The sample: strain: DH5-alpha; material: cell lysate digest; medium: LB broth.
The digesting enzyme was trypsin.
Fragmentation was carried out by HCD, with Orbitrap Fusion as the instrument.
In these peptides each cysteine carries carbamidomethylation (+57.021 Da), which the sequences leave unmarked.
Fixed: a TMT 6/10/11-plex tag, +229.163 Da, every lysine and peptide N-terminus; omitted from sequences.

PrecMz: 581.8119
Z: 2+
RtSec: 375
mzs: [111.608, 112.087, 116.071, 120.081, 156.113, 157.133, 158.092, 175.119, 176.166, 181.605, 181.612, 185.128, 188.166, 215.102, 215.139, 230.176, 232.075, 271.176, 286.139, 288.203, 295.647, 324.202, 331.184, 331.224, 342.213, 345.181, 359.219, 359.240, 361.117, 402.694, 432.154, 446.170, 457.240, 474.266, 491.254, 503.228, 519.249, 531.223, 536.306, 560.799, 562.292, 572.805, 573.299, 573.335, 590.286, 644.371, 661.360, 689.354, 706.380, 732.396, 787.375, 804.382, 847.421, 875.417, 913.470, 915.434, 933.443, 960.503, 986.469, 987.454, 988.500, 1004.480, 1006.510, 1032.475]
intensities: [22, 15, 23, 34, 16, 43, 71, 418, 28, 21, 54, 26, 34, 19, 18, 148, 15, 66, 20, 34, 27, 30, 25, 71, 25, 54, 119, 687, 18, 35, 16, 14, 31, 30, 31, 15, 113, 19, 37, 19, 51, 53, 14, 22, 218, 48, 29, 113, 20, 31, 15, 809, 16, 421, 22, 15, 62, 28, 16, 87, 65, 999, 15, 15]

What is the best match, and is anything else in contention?
1) ECAVDAIR 0.99

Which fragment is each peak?
  175.119 y1
  288.203 y2
  359.240 y3
  474.266 y4
  573.335 y5
  644.371 y6
  359.219 b1
  519.249 b2
  590.286 b3
  689.354 b4
  804.382 b5
  875.417 b6
  988.500 b7
  158.092 y1-NH3
  271.176 y2-NH3
  342.213 y3-NH3
  457.240 y4-NH3
  787.375 y7-NH3
  331.224 a1
  491.254 a2
  562.292 a3
  661.360 a4
  847.421 a6
  960.503 a7
  572.805 precursor-H2O++
  573.299 precursor-NH3++
  157.133 int(AI-CO)
  185.128 int(AI)
  215.102 int(VD)
  232.075 int(CA)
  286.139 int(AVD)
  446.170 int(CAVD)
  112.087 imm. R-NH3